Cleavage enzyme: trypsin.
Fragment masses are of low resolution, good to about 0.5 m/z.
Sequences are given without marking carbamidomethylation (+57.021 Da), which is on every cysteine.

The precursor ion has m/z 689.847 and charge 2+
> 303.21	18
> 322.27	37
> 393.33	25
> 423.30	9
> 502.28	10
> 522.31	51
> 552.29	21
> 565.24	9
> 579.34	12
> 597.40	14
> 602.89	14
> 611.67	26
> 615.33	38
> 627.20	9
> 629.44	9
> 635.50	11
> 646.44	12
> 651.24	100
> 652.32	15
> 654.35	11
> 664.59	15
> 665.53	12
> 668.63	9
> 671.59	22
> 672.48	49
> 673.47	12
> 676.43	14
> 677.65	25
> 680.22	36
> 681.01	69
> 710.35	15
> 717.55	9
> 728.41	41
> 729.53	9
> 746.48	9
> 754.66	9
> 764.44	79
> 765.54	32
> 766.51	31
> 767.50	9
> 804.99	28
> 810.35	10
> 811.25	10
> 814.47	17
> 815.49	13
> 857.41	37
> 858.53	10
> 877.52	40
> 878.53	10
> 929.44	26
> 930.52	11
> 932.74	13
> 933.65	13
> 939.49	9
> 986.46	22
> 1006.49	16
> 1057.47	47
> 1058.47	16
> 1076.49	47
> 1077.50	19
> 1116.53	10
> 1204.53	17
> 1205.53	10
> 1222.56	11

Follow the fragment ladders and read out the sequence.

For precursor m/z 689.847 and charge 2+: neutral mass 1377.679 Da.

The y ions, taken from the C-terminus, build up from water plus a proton (19.018):
y2 322.27: +303.25 = a gap that could be F + R, or M(+15.99) + R
y3 393.33: +71.06 = A
y4 522.31: +128.98 = E
y5 651.24: +128.93 = E
y6 764.44: +113.20 = L/I
y7 877.52: +113.08 = L/I
y8 1006.49: +128.97 = E
y10 1222.56: +216.07 = a gap that could be D + T, or E + S
Last y ion to MH+: 156.13 = a gap that could be R, or G + V

b ions in order from the N-terminus, measured from a proton (1.007):
b(n) 502.28: +501.27 = an unassigned stretch
b(n) 615.33: +113.05 = L/I
b(n) 728.41: +113.08 = L/I
b(n) 857.41: +129.00 = E
b(n) 986.46: +129.05 = E
b(n) 1057.47: +71.01 = A
b(n) 1204.53: +147.06 = F
From the final b ion to the whole peptide (MH+ minus water): 156.15 = R

Partial sequence: <156.13><216.07>ELLEEAFR. L stands for leucine or isoleucine, which have the same mass.

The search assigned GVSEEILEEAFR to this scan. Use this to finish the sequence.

- GV: calculated 156.090, observed 156.13
- SE: calculated 216.075, observed 216.07
The whole peptide comes to 1377.678 Da, against 1377.679 measured.

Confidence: confident
Annotation: 322.27 is y2 | 393.33 is y3 | 502.28 is b5 | 522.31 is y4 | 597.40 is b6-H2O | 615.33 is b6 | 651.24 is y5 | 652.32 is y5 13C | 681.01 is parent-H2O++ | 710.35 is b7-H2O | 728.41 is b7 | 729.53 is b7 13C | 764.44 is y6 | 765.54 is y6 13C | 857.41 is b8 | 858.53 is b8 13C | 877.52 is y7 | 878.53 is y7 13C | 986.46 is b9 | 1006.49 is y8 | 1057.47 is b10 | 1058.47 is b10 13C | 1204.53 is b11 | 1205.53 is b11 13C | 1222.56 is y10